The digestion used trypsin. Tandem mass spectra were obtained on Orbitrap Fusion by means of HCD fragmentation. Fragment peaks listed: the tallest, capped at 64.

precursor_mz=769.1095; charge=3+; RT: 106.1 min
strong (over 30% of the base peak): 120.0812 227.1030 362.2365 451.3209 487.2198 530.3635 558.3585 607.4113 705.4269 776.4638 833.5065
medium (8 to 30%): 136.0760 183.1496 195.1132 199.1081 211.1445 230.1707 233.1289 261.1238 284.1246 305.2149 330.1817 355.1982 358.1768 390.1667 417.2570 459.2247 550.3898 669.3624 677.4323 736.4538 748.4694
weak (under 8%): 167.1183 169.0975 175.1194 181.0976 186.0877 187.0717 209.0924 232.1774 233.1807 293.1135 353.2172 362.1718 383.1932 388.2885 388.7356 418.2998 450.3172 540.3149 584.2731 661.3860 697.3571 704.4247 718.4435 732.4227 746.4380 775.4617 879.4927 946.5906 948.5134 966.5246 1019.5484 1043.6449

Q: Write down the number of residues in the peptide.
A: 16 amino acid residues.

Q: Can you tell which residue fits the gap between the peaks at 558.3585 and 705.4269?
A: Between the peaks lies a gap of 147.0684, matching phenylalanine (F), for which the residue mass is 147.0684.

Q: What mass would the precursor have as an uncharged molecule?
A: 2304.307 Da = 3 × (m/z − 1.00728).

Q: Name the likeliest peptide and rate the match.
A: [TMTpro]-GPVFAPPYEPLPEGVK[TMTpro] 0.99

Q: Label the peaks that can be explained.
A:
- 120.0812: F immonium
- 136.0760: Y immonium
- 167.1183: int. PP-28
- 169.0975: int. AP
- 183.1496: int. PL-28
- 187.0717: int. EG
- 195.1132: int. PP
- 199.1081: int. EP-28
- 209.0924: int. EP-18
- 211.1445: int. PL
- 227.1030: int. EP
- 233.1289: int. PY-28
- 261.1238: int. PY
- 284.1246: int. PEG
- 293.1135: int. YE
- 305.2149: tag ion
- 358.1768: int. PPY
- 362.2365: b1
- 383.1932: int. PEGV
- 390.1667: int. PYE
- 417.2570: y5^2
- 451.3209: y1
- 487.2198: int. PPYE
- 530.3635: a3
- 550.3898: y2
- 558.3585: b3
- 584.2731: int. PPYEP
- 607.4113: y3
- 677.4323: a4
- 697.3571: int. PPYEPL
- 705.4269: b4
- 718.4435: y4-18
- 736.4538: y4
- 748.4694: a5
- 776.4638: b5
- 833.5065: y5
- 946.5906: y6
- 1043.6449: y7

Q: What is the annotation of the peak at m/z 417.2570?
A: Peak at m/z 417.2570, assigned y5^2: the last 5 residues (PEGVK), charge 2+.